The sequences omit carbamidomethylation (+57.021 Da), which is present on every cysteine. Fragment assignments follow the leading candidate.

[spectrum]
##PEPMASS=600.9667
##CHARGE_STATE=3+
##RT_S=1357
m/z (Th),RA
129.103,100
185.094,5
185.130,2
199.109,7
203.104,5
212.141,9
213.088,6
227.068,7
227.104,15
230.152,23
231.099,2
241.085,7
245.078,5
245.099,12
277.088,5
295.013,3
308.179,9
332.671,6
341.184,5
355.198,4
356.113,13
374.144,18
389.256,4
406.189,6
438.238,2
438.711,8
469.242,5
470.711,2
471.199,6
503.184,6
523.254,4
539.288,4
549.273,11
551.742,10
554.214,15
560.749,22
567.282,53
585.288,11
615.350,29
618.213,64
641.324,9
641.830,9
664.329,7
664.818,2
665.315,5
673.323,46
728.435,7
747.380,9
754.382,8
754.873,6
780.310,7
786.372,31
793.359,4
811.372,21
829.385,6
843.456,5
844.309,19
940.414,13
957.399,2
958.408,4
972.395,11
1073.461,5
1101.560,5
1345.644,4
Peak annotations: y1-H2O (129.103), internal PM(ox)EED (618.213), y14+++ (567.282), y11++ (673.323), y13++ (786.372), y5 (615.350), b2 (230.152), b7-H2O (811.372), internal EPM(ox) (374.144), b8-H2O (940.414), y11-CH4SO++ isotope (641.830), y11-CH4SO++ (641.324), b2-H2O (212.141), y5++ (308.179), y11-H2O++ (664.329), y6 (728.435), b7 (829.385), internal EPM(ox)E (503.184), b7-H2O++ (406.189), b8-NH3++ (471.199), b9 (1073.461), internal PENK (469.242), y9 (1101.560), y7 (843.456), internal KPE (355.198), y3 (389.256), b8 (958.408), y11 (1345.644), y11-NH3++ (664.818), b8-H2O++ (470.711), b4-H2O (438.238)
Matches:
  TKPEPM(ox)EEDLPENKK, almost certain, 99%
Modified residues: oxidation on M6
Calculated mass: 1799.8611 Da
Share of listed intensity explained: 67%
Cleavages seen: 9 of 14
Protein: Stress-induced-phosphoprotein 1 (STIP1, P31948)
Residues: 209-223
Observed mass: 1799.878 Da
Residues whose order the peaks leave open: P3-E4, P5-M6, P11-E12, N13-K15

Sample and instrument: Species: Homo sapiens. Fragmentation = HCD.